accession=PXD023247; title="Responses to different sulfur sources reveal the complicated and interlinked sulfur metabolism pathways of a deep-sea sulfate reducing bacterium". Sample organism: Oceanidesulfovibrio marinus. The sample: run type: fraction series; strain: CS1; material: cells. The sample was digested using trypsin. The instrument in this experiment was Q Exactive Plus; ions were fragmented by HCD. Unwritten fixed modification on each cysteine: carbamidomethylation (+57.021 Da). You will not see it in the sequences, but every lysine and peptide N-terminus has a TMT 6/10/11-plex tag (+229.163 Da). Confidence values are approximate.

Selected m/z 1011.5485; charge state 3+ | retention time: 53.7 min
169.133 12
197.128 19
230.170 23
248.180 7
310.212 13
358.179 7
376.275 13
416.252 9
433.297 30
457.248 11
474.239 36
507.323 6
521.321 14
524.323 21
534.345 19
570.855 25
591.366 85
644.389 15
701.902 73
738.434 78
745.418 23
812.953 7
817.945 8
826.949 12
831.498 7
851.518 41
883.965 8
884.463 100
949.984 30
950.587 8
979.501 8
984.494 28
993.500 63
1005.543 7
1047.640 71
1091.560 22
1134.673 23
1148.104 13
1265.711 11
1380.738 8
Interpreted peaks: 169.13 [int PV-CO]; 197.13 [int PV]; 230.17 [whole tag]; 310.21 [int PIV]; 376.28 [y_1+]; 416.25 [b_3++]; 433.30 [y_2+]; 474.24 [b_2+]; 521.32 [b_5++]; 524.32 [y_8++]; 534.35 [y_3+]; 570.86 [b_6++]; 591.37 [y_4+]; 644.39 [b_7++]; 701.90 [b_8++]; 738.43 [y_5+]; 745.42 [b_9++]; 817.95 [b_10-H2O++]; 826.95 [b_10++]; 831.50 [b_3+]; 851.52 [y_6+]; 884.46 [b_11++]; 949.98 [b_12++]; 950.59 [y_7+]; 984.49 [b_13-H2O++]; 993.50 [b_13++]; 1005.54 [parent-H2O+++]; 1047.64 [y_8+]; 1091.56 [b_15++]; 1134.67 [y_9+]; 1148.10 [b_16++]; 1265.71 [y_10+]; 1380.74 [y_11+]
Peptide call: EDKPIVFDSYDMSPVLFGTGK, very high, 99%
Modifications: only the fixed ones | Elemental formula: C131[13C]12H221N26[15N]3O40S | Precursor error: +1.7 ppm | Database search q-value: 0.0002 | Precursor neutral mass: 3031.624 Da | Residues the ladder does not order: E1-D2, P4-I5